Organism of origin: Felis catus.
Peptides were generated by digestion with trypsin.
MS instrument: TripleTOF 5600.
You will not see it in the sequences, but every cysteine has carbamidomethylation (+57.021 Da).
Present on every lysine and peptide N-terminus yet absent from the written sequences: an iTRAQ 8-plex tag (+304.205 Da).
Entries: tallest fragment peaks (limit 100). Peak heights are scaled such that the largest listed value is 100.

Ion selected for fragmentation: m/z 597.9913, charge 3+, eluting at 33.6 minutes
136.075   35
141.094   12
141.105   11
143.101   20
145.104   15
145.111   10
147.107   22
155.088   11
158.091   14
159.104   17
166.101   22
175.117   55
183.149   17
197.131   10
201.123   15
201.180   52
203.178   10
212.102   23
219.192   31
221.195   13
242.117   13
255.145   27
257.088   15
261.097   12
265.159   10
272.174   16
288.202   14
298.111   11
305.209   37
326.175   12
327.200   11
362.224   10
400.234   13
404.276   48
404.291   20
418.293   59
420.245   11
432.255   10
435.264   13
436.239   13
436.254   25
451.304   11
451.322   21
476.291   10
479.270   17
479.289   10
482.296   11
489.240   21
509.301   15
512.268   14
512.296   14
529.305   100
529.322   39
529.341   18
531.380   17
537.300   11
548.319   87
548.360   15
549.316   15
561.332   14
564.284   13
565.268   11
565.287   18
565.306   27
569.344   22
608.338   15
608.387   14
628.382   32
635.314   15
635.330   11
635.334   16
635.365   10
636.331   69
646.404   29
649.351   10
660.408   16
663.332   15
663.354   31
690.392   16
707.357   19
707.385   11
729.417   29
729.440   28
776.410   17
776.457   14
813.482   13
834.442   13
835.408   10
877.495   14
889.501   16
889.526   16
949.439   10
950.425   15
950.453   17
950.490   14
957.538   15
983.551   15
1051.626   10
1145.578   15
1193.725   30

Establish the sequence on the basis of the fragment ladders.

The precursor at m/z 597.9913, charge 3+, has a neutral mass of 1790.952 Da.

y ladder from the C-terminus, baseline water + proton = 19.018:
y1 175.117: +156.099 = R
y2 288.202: +113.085 = L/I
y4 432.255: +144.053 = a gap consistent with G + S
y5 529.305: +97.050 = P
y6 628.382: +99.077 = V
y7 729.417: +101.035 = T
y9 957.538: +228.121 = a gap consistent with D + L/I, or E + V
MH+ - last y ion: 834.42 = an unread stretch

b ladder (N-terminus first), start = proton (1.007):
b1 436.254: +435.247 = M with the terminal +304.21
b2 565.287: +129.033 = E
b3 636.331: +71.044 = A
b4 707.357: +71.026 = A
b6 950.453: +243.096 = a gap consistent with D + Q, or E + N, or G + W

The complement of y 957.538 lies 128.07 from b 707.357: Q
The complement of y 957.538 lies 115.02 from b 950.453: D
The complement of y 729.417 lies 113.10 from b 950.453: L/I

These singly charged ions give only part of the sequence: MEAAQDLTVP<144.053>LR. L = Leu or Ile.

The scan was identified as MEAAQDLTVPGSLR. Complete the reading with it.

GS weighs 144.053, for the gap of 144.053.
Total: 1790.950 Da calculated, 1790.952 Da from the precursor.

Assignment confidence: firm, 99%
Peaks accounted for:
175.117 y1 +R
288.202 y2 +L
432.255 y4 +GS
529.305 y5 +P
265.159 y5^2+
628.382 y6 +V
729.417 y7 +T
957.538 y9 +DL
479.270 y9^2+
436.254 b1 +M
565.287 b2 +E
636.331 b3 +A
707.357 b4 +A
950.453 b6 +QD
158.091 y1-NH3
537.300 a2
608.338 a3
305.209 tag ion